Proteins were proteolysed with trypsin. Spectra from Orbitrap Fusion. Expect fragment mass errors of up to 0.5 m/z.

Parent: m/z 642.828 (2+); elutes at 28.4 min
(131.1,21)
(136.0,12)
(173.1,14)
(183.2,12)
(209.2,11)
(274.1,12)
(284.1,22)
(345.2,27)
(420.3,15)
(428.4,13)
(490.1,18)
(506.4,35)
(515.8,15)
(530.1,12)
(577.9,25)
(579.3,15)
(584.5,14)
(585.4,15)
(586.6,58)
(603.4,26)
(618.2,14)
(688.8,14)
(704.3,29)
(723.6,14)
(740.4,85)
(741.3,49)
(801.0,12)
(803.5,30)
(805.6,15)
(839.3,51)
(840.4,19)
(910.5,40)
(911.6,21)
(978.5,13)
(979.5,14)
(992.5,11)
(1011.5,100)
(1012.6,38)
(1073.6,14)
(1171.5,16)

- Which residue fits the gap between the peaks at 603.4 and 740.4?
  A gap of 137.0 fits histidine (H), residue mass 137.1.

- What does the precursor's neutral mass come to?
  1283.641 Da, which is the difference m/z − 1.00728 multiplied by 2.

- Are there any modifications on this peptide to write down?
  Yes, this peptide carries carbamidomethylation on C2.

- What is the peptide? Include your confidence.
  IC[+57.0215]TAVHSNLNR
Confidence: 0.99

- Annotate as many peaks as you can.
  1011.5 y9
740.4 y6
586.6 y10++
839.3 y7
741.3 y6 isotope
910.5 y8
1012.6 y9 isotope
506.4 y9++
603.4 y5
911.6 y8 isotope
840.4 y7 isotope
1171.5 y10
420.3 y7++
585.4 y5-H2O
979.5 b9-NH3
978.5 b9-H2O
274.1 b2

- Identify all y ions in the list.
  y5, y6, y7, y8, y9 and y10.